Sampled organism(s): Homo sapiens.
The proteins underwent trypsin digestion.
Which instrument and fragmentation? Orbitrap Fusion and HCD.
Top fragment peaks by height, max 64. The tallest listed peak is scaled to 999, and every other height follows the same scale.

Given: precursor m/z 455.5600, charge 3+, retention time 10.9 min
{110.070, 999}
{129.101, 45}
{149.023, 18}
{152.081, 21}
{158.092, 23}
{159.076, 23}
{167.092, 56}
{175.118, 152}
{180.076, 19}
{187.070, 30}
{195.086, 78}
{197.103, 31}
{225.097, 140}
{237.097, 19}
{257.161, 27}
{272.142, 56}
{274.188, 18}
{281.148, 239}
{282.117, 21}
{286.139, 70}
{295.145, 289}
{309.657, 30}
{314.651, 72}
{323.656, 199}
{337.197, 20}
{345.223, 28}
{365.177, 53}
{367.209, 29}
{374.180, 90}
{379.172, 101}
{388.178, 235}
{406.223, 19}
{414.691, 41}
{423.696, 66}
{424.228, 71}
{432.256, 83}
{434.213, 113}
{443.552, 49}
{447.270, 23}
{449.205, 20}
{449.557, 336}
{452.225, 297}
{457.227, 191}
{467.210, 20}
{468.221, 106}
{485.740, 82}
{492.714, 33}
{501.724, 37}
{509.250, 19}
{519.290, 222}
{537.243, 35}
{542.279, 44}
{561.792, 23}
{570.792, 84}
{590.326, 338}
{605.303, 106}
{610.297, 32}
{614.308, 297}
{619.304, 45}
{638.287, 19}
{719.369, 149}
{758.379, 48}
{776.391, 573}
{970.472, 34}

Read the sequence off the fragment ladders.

The neutral mass is 1363.658 Da for the 3+ precursor at m/z 455.5600.

From the C-terminus, the y series, with water plus one proton (19.018) as its origin:
y1 175.118: +156.100 = R
y2 274.188: +99.070 = V
y3 345.223: +71.035 = A
y4 432.256: +87.033 = S
y5 519.290: +87.034 = S
y6 590.326: +71.036 = A
y7 719.369: +129.043 = possibly E
y8 776.391: +57.022 = G
y10 970.472: +194.081 = a gap (could be G + H, in either order)
Subtracting the last y ion from MH+: 394.19 = a gap that this step does not resolve

b ladder, starting at 1.007 for a proton, read from the N-terminus:
b2 225.097: +224.090 = a gap (could be H + S, in either order)
b3 282.117: +57.020 = G
b5 452.225: +170.108 = a gap (could be A + V, or G + L/I, in either order)

Given the precursor mass, the b ion at 282.117 and the y ion at 970.472 break bonds that are 113.08 apart: L/I
Given the precursor mass, the b ion at 452.225 and the y ion at 970.472 break bonds that are 57.02 apart: G
Given the precursor mass, the b ion at 452.225 and the y ion at 776.391 break bonds that are 137.06 apart: H

The steps fix <224.090>GLGHG<129.043>ASSAVR, where a mass stands for residues that they leave open. Leu and Ile weigh the same, so both are written L.

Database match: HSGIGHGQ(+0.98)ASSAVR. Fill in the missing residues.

224.090 Da is HS, whose residues add up to 224.091.
129.043 Da is Q(+0.98), whose residues add up to 129.043.
The whole peptide comes to 1363.659 Da, against 1363.658 measured.

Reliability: 99%
Identified fragments: 110.070 [immonium H] | 158.092 [y1-17] | 159.076 [int. AS] | 167.092 [int. GH-28] | 175.118 [y1] | 187.070 [int. GQ(+0.98)] | 195.086 [int. GH] | 197.103 [a2] | 225.097 [b2] | 257.161 [y2-17] | 274.188 [y2] | 282.117 [b3] | 286.139 [b6-18^2+] | 295.145 [b6^2+] | 314.651 [b7-18^2+] | 323.656 [b7^2+] | 345.223 [y3] | 379.172 [b8-18^2+] | 388.178 [b8^2+] | 414.691 [b9-18^2+] | 423.696 [b9^2+] | 424.228 [a5] | 432.256 [y4] | 434.213 [b5-18] | 449.557 [parent-18^3+] | 452.225 [b5] | 457.227 [y9^2+] | 467.210 [b10^2+] | 485.740 [y10^2+] | 501.724 [b11-18^2+] | 519.290 [y5] | 537.243 [b12-18^2+] | 542.279 [y11^2+] | 561.792 [y12-18^2+] | 570.792 [y12^2+] | 590.326 [y6] | 605.303 [y13-18^2+] | 614.308 [y13^2+] | 719.369 [y7] | 758.379 [y8-18] | 776.391 [y8] | 970.472 [y10]